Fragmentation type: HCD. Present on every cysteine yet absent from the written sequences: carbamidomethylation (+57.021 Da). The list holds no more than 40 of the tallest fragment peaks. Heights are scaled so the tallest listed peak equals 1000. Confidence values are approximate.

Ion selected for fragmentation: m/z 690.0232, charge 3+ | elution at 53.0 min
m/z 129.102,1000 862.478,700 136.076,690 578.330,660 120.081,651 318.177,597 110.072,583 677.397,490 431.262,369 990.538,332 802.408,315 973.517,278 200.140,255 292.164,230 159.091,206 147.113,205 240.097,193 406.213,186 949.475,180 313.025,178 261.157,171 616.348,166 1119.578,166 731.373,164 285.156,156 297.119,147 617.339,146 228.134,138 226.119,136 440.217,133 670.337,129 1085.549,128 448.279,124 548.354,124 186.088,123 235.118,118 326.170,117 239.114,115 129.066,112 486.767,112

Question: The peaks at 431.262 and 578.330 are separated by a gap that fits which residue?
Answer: The difference is 147.068, which corresponds to phenylalanine (F), residue mass 147.068.

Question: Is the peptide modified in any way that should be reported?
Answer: Modifications to report: none.

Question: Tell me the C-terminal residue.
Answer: Lysine (K).

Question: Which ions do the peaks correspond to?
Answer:
| m/z | ion |
|---|---|
| 120.081 | imm. F |
| 129.102 | y_1-H2O |
| 136.076 | imm. Y |
| 147.113 | y_1 |
| 186.088 | int(QG) |
| 200.140 | int(QV-CO) |
| 228.134 | int(QV) |
| 261.157 | y_2 |
| 285.156 | int(GQV) |
| 292.164 | b_2 |
| 318.177 | y_3 |
| 326.170 | int(PLD) |
| 406.213 | b_3 |
| 431.262 | y_4 |
| 440.217 | int(NPLD) |
| 578.330 | y_5 |
| 616.348 | b_5 |
| 677.397 | y_6 |
| 731.373 | b_6 |
| 802.408 | b_7 |
| 862.478 | y_8 |
| 949.475 | b_8 |
| 973.517 | y_9-NH3 |
| 990.538 | y_9 |
| 1119.578 | y_10 |

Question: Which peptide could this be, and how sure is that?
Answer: YKNPLDAFEQGQVFLGNK
Confidence: very strong, 99%

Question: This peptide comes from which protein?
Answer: Arf-GAP with dual PH domain-containing protein 2 (ADAP2, Q9NPF8), residues 290 to 307.

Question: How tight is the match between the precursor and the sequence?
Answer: Theoretical m/z = 690.0215, thus error = +2.5 ppm.

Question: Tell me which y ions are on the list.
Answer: y1, y2, y3, y4, y5, y6, y8, y9 and y10.

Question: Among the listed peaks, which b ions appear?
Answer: b2, b3, b5, b6, b7 and b8.